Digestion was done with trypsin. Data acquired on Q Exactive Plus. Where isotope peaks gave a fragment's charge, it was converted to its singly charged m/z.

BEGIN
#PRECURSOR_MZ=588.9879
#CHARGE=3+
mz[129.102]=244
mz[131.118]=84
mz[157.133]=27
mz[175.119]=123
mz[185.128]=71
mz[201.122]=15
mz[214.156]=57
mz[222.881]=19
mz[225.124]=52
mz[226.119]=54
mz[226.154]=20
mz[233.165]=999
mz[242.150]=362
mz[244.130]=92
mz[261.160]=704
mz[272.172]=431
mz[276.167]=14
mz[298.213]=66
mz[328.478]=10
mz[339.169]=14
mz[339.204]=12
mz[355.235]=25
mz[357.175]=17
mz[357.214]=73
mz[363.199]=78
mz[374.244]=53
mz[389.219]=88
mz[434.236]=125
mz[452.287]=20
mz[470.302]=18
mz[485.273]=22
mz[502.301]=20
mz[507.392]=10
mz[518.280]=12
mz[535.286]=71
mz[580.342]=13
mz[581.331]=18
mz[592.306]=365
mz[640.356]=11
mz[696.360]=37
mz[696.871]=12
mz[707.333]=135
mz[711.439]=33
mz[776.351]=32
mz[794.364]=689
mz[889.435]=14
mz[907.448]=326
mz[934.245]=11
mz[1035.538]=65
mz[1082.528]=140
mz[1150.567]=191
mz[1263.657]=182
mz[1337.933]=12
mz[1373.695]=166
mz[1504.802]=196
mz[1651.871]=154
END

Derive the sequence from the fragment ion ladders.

Precursor: m/z 588.9879; charge: 3+; neutral mass: 1763.942 Da.

y series | from C-terminus | start H2O + H+ (19.018):
y1 175.119: +156.101 = R
y2 276.167: +101.048 = T
y3 363.199: +87.032 = S
y4 434.236: +71.037 = A
y5 535.286: +101.050 = T
y6 592.306: +57.020 = G
y7 707.333: +115.027 = D
y8 794.364: +87.031 = S
y9 907.448: +113.084 = L/I
y10 1035.538: +128.090 = K
y11 1150.567: +115.029 = D
y12 1263.657: +113.090 = L/I
y14 1504.802: +241.145 = maybe L/I + Q; order not shown
y15 1651.871: +147.069 = F
Mass difference, last y ion to MH+: 113.08 = L/I

b-ion series, N-terminus onward, starting at 1.007 (a proton):
b2 261.160: +260.153 = maybe F + L/I; order not shown
b3 374.244: +113.084 = L/I
b4 502.301: +128.057 = Q

The matched sequence, IFLQIDKISDGTASTR, has a theoretical mass of 1763.942 Da. These steps cannot tell L from I.

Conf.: secure, 99%
Peaks accounted for: 175.119 is y1 | 276.167 is y2 | 363.199 is y3 | 434.236 is y4 | 535.286 is y5 | 592.306 is y6 | 707.333 is y7 | 794.364 is y8 | 907.448 is y9 | 1035.538 is y10 | 518.280 is y10^2 | 1150.567 is y11 | 1263.657 is y12 | 696.360 is y13^2 | 1504.802 is y14 | 1651.871 is y15 | 261.160 is b2 | 374.244 is b3 | 502.301 is b4 | 776.351 is y8-18 | 889.435 is y9-18 | 1373.695 is y13-18 | 485.273 is b4-17 | 233.165 is a2 | 201.122 is IS internal | 214.156 is LQ-28 internal | 242.150 is LQ internal | 244.130 is DK internal | 355.235 is LQI internal | 357.175 is QID internal | 357.214 is IDK internal | 389.219 is FLQ internal